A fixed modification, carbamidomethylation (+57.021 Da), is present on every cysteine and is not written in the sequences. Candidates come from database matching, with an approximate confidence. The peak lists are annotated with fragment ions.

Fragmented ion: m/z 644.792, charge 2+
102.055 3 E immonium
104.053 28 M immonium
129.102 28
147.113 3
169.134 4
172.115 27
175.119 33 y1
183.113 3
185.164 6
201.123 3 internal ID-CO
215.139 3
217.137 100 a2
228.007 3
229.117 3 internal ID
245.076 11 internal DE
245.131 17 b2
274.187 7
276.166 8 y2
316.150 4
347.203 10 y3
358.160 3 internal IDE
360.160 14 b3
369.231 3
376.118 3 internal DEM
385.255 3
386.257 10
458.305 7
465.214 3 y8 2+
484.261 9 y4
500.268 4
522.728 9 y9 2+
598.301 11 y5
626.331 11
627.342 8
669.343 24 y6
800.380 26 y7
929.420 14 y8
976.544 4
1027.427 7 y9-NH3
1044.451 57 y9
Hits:
1. MIDEMANHATR (secure, 99%)
Formula: C51H85N17O18S2 | Monoisotopic mass: 1287.5700 Da | Intensity explained: 74% | Bond coverage: 9 of 10 | Protein: SpoVR-like protein (MXAN_5828, Q1D058) | Protein's organism: Myxococcus xanthus | Precursor neutral mass: 1287.569 Da

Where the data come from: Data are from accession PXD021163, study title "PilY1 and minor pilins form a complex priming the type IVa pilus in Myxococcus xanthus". Sample from Myxococcus xanthus DK 1622. The sample: strain: DK1622 derivative. Protein digestion was performed with trypsin. The instrument was Q Exactive.